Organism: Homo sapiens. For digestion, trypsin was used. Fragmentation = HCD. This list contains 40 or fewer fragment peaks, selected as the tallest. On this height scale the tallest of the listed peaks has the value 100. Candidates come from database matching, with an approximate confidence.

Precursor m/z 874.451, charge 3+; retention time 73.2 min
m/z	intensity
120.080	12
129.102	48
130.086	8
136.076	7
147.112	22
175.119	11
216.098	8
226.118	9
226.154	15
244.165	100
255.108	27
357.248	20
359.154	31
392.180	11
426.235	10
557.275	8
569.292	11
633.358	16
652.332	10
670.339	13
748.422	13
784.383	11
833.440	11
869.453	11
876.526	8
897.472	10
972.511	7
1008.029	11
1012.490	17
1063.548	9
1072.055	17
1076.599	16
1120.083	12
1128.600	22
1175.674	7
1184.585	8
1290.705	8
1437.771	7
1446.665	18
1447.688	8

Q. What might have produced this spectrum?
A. KDDPLTNLN[Deamidated]TAFDVAEKYLDIPK [0.98]

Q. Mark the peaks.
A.
ion	m/z
immonium F	120.080
y1-H2O	129.102
y1-NH3	130.086
immonium Y	136.076
y1	147.112
int(TN)	216.098
b2-H2O	226.118
y2-H2O	226.154
y2	244.165
y3	357.248
b3	359.154
int(YLD)	392.180
int(PLTN)	426.235
b10²⁺	557.275
b5	569.292
b6-H2O	652.332
b6	670.339
y6	748.422
b7	784.383
y7	876.526
b8	897.472
b9	1012.490
y9	1076.599
y10	1175.674
b11	1184.585
y11	1290.705
y12	1437.771
b13	1446.665

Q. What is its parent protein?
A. Alpha-actinin-1 (ACTN1, P12814), residues 198 to 220.